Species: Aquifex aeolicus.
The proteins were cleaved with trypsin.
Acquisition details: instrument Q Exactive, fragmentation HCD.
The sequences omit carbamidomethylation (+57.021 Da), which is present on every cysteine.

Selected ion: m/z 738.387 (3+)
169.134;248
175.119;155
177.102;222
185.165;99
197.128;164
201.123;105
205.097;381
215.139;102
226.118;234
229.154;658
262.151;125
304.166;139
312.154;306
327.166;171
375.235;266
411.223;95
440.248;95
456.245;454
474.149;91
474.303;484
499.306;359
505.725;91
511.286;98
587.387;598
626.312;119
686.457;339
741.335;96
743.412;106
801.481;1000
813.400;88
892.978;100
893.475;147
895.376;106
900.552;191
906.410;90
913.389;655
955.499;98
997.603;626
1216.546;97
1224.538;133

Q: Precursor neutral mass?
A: From (m/z − 1.00728) × 3 we get 2212.139 Da.

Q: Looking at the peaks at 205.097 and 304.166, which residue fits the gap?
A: Gap 99.069: valine (V), residue mass 99.068.

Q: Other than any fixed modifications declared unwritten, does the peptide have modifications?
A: None to report.

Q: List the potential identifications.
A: GFVPQTLADDGDPVDVLVISR
Match confidence: 99%
Other candidates: n/a

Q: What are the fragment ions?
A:
y1	175.119
y2	262.151
y3	375.235
y4	474.303
y5	587.387
y6	686.457
y7	801.481
y8	900.552
y9	997.603
y9++	499.306
y18++	955.499
b2	205.097
b3	304.166
b7	743.412
b12	1216.546
a2	177.102
int(VP-CO)	169.134
int(VP)	197.128
int(IS)	201.123
int(TL)	215.139
int(PQ)	226.118
int(DPV)	312.154
int(PQT)	327.166
int(PVDV)	411.223
int(PQTL)	440.248
int(PQTLA)	511.286
int(PQTLAD)	626.312